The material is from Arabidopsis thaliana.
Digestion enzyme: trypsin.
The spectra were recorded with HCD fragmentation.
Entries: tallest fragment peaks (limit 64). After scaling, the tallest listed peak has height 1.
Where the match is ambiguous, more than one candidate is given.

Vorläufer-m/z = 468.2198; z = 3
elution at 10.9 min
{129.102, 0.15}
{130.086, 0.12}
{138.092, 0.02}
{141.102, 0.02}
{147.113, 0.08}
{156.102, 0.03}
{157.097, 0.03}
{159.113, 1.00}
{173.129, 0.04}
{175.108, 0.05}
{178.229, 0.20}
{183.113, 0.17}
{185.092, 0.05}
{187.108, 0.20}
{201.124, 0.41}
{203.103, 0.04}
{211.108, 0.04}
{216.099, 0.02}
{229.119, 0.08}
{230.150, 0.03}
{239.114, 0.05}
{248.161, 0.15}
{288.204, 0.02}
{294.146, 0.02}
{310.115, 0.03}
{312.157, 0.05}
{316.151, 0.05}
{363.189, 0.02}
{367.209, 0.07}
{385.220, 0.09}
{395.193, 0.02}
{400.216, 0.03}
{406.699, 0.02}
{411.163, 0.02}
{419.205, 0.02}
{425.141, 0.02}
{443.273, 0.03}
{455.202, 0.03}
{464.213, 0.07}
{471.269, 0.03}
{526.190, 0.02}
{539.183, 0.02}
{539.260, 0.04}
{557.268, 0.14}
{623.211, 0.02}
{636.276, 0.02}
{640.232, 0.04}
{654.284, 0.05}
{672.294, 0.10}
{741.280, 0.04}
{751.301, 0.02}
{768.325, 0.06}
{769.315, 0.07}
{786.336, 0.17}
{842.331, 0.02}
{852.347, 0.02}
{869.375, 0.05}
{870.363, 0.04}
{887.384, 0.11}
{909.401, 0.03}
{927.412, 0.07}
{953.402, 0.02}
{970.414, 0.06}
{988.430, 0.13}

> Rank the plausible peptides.
SVEVTTNDGDHTK
Probability: 99%

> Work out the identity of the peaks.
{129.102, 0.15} y(1)-H2O
{130.086, 0.12} y(1)-NH3
{138.092, 0.02} unknown
{141.102, 0.02} unknown
{147.113, 0.08} y(1)
{156.102, 0.03} unknown
{157.097, 0.03} unknown
{159.113, 1.00} a(2)
{173.129, 0.04} int VT-CO
{175.108, 0.05} int TT-CO
{178.229, 0.20} unknown
{183.113, 0.17} int VT-H2O
{185.092, 0.05} int TT-H2O
{187.108, 0.20} b(2)
{201.124, 0.41} int VT
{203.103, 0.04} int TT
{211.108, 0.04} int VE-H2O
{216.099, 0.02} int TN
{229.119, 0.08} int VE
{230.150, 0.03} y(2)-H2O
{239.114, 0.05} int HT
{248.161, 0.15} y(2)
{288.204, 0.02} unknown
{294.146, 0.02} unknown
{310.115, 0.03} int GDH
{312.157, 0.05} unknown
{316.151, 0.05} b(3)
{363.189, 0.02} unknown
{367.209, 0.07} y(3)-H2O
{385.220, 0.09} y(3)
{395.193, 0.02} unknown
{400.216, 0.03} unknown
{406.699, 0.02} unknown
{411.163, 0.02} int GDHT
{419.205, 0.02} unknown
{425.141, 0.02} int DGDH
{443.273, 0.03} unknown
{455.202, 0.03} unknown
{464.213, 0.07} unknown
{471.269, 0.03} unknown
{526.190, 0.02} unknown
{539.183, 0.02} unknown
{539.260, 0.04} y(5)-H2O
{557.268, 0.14} y(5)
{623.211, 0.02} unknown
{636.276, 0.02} unknown
{640.232, 0.04} unknown
{654.284, 0.05} y(6)-H2O
{672.294, 0.10} y(6)
{741.280, 0.04} unknown
{751.301, 0.02} unknown
{768.325, 0.06} y(7)-H2O
{769.315, 0.07} y(7)-NH3
{786.336, 0.17} y(7)
{842.331, 0.02} unknown
{852.347, 0.02} unknown
{869.375, 0.05} y(8)-H2O
{870.363, 0.04} y(8)-NH3
{887.384, 0.11} y(8)
{909.401, 0.03} unknown
{927.412, 0.07} unknown
{953.402, 0.02} unknown
{970.414, 0.06} unknown
{988.430, 0.13} y(9)